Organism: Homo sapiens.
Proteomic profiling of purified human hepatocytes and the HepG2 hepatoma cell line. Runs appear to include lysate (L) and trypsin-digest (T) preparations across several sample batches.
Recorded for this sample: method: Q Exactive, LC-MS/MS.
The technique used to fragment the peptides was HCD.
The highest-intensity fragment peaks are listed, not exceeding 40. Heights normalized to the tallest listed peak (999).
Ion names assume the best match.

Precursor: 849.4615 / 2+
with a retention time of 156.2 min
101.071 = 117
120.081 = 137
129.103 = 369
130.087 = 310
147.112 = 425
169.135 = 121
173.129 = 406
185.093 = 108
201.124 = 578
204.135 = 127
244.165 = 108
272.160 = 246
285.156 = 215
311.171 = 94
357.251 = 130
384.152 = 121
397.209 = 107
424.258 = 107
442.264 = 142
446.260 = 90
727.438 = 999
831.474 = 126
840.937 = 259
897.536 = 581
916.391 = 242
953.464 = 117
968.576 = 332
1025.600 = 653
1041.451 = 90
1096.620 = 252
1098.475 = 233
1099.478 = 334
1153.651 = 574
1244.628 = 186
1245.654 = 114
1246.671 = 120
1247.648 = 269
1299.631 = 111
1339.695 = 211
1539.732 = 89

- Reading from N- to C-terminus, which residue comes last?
  K (lysine).

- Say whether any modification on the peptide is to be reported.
  None to report.

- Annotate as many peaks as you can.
  y1-18 (129.103) | y1-17 (130.087) | y1 (147.112) | a2 (173.129) | b2 (201.124) | a3 (244.165) | b3 (272.160) | int PALD (397.209) | y4 (446.260) | y7 (727.438) | precursor-17^2+ (840.937) | y9 (897.536) | b12-18 (953.464) | y10 (968.576) | y11 (1025.600) | y12 (1096.620) | y13 (1153.651) | y15 (1339.695)

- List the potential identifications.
  SLASGEGAGAGLPALDLAK
Estimated confidence: very high, 99%